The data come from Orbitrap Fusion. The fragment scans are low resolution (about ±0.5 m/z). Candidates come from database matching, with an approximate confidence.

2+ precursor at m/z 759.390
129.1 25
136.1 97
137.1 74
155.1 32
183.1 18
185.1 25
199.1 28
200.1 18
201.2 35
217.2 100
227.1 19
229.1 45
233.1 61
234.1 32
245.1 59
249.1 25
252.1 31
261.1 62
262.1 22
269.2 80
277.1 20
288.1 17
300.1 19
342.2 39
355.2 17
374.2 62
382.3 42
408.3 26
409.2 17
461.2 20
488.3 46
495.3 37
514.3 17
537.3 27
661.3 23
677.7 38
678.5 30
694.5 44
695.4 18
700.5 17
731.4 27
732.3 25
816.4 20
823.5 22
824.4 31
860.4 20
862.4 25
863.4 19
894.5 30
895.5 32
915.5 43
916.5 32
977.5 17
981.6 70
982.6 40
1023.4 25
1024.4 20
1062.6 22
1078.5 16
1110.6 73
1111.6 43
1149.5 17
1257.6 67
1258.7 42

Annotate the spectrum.
155.1: y1 | 269.2: y2 | 382.3: y3 | 495.3: y4 | 694.5: y6 | 823.5: y7 | 894.5: y8 | 981.6: y9 | 1110.6: y10 | 1257.6: y11 | 261.1: b2 | 408.3: b3 | 537.3: b4 | 824.4: b7 | 895.5: b8 | 1023.4: b9 | 233.1: a2 | 982.6: y9 13C | 1024.4: b9 13C | 1111.6: y10 13C | 1258.7: y11 13C

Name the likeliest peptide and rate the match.
#1 YPFESAEAQLLNK(+8) | 0.99

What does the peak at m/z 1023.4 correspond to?
m/z 1023.4 is labelled b9, which refers to the first 9 residues (YPFESAEAQ), charge 1+.

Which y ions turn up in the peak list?
y1, y2, y3, y4, y6, y7, y8, y9, y10 and y11.